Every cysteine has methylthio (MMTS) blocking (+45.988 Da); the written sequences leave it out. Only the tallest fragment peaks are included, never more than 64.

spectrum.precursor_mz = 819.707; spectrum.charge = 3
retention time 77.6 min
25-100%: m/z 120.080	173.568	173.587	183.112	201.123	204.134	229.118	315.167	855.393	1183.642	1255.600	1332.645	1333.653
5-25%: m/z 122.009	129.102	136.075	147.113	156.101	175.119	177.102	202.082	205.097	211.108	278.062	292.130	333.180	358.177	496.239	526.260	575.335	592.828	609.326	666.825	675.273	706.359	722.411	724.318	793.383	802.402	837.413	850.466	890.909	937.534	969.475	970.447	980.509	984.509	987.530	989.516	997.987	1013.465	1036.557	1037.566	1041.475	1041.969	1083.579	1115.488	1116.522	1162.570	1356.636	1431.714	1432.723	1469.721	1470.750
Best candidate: EVFGSGTACQVCPVHQILYEGK
Confidence: confident, 99%
Chemical formula: C106H165N27O32S4; Monoisotopic mass: 2456.0997 Da; Intensity explained: 58%; Bonds covered: 13 of 21; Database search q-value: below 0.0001; Protein's organism: Mus musculus; Neutral mass: 2456.099 Da
Peaks accounted for: 120.080 -> Imm-F | 129.102 -> y1-H2O | 136.075 -> Imm-Y | 147.113 -> y1 | 177.102 -> internal FG-CO | 201.123 -> a2 | 202.082 -> internal GSG | 204.134 -> y2 | 205.097 -> internal FG | 211.108 -> b2-H2O | 229.118 -> b2 | 278.062 -> internal CQ | 292.130 -> internal FGS | 315.167 -> y3-H2O | 333.180 -> y3 | 358.177 -> b3-H2O | 496.239 -> y4 | 575.335 -> internal PVHQI | 609.326 -> y5 | 666.825 -> y11++ | 722.411 -> y6 | 850.466 -> y7 | 987.530 -> y8 | 1041.475 -> y19++ | 1041.969 -> y19++ M+1 | 1183.642 -> y10 | 1332.645 -> y11 | 1333.653 -> y11 M+1 | 1431.714 -> y12 | 1432.723 -> y12 M+1

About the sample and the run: The sample under study is from Mus musculus. Recorded for this sample: material: lacrimal gland; strain: NOR/LtJ (NOD-derived); health: Sjögren's disease model (dry eye); time: 38 weeks of age; extract: urea lysate, S-Trap tryptic digest. Digestion of the proteins employed trypsin. The fragmentation method was HCD, and the measurements were made on Orbitrap Fusion ETD.